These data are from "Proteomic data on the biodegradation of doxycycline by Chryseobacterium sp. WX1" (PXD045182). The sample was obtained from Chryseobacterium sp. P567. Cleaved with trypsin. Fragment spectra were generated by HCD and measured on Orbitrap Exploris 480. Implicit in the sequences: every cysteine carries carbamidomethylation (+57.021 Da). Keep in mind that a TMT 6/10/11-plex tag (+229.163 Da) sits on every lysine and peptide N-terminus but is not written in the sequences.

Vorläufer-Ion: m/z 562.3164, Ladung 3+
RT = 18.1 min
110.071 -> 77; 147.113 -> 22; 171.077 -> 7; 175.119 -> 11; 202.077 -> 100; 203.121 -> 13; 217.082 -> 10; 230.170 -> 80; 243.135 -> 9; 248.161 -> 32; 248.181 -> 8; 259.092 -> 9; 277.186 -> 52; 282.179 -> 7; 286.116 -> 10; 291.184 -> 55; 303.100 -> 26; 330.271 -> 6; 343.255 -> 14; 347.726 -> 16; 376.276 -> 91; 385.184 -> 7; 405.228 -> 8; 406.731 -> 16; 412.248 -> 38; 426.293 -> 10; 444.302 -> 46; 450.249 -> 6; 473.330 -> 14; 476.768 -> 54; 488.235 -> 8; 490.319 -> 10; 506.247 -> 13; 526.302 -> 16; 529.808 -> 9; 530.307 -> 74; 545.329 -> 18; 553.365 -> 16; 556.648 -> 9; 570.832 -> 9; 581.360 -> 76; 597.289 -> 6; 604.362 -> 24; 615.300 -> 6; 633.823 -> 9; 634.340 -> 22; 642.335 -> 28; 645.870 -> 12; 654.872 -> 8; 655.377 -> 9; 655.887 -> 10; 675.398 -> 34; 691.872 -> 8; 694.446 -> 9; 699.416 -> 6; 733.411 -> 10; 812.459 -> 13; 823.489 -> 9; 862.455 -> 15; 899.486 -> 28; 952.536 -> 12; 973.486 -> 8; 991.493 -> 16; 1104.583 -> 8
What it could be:
- ITHLEEVKEE (confidence 0.85)
Modified residues: only the fixed ones; Precursor error: -10.4 ppm; Cleavages seen: 7 of 9; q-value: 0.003; Measured neutral mass: 1683.927 Da; Peptide ends: one end was not made by the enzyme
Annotation: 110.071 is H immonium, 230.170 is whole tag, 259.092 is y2-H2O, 282.179 is b3-H2O²⁺, 291.184 is b3²⁺, 343.255 is b1, 347.726 is b4²⁺, 412.248 is b5²⁺, 426.293 is b2-H2O, 444.302 is b2, 476.768 is b6²⁺, 526.302 is b7²⁺, 553.365 is a3, 556.648 is parent-NH3³⁺, 581.360 is b3, 694.446 is b4, 823.489 is b5, 952.536 is b6